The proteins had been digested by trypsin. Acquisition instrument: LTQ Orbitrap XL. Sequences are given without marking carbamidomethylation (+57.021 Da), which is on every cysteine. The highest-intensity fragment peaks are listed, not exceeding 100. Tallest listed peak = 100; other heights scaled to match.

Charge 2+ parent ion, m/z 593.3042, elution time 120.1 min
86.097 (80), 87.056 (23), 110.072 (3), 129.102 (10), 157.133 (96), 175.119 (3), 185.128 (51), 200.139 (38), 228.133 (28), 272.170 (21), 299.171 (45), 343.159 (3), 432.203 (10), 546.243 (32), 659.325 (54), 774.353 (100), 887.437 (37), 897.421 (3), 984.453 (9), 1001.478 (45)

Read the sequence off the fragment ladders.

The neutral mass of the precursor (m/z 593.3042, 2+) is 1184.594 Da.

From a start of water plus a proton (19.018), the y ions read from the C-terminal end:
y1 175.119: +156.101 = R
y2 272.170: +97.051 = P
y3 432.203: +160.033 = C(+57.02)
y4 546.243: +114.040 = N
y5 659.325: +113.082 = L/I
y6 774.353: +115.028 = D
y7 887.437: +113.084 = L/I
y8 1001.478: +114.041 = N
Subtracting the last y ion from MH+: 184.12 = a gap that could be A + L/I

b ladder, read from the N-terminal end, beginning with a proton (1.007):
b2 185.128: +184.121 = a gap that could be A + L/I
b3 299.171: +114.043 = N

What the steps support is [184.121]NLDLNCPR; they leave the rest open. Read L as L or I.

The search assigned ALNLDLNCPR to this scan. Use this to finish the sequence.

AL weighs 184.121, for the gap of 184.121.
The whole peptide comes to 1184.597 Da, against 1184.594 measured.

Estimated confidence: 99%
Peak annotations: y6 = 774.353 | a2 = 157.133 | imm. L/I = 86.097 | y5 = 659.325 | b2 = 185.128 | b3 = 299.171 | y8 = 1001.478 | int. LN-CO = 200.139 | y7 = 887.437 | y4 = 546.243 | int. LN = 228.133 | imm. N = 87.056 | y2 = 272.170 | y3 = 432.203 | y8-NH3 = 984.453 | y1 = 175.119 | int. NLD = 343.159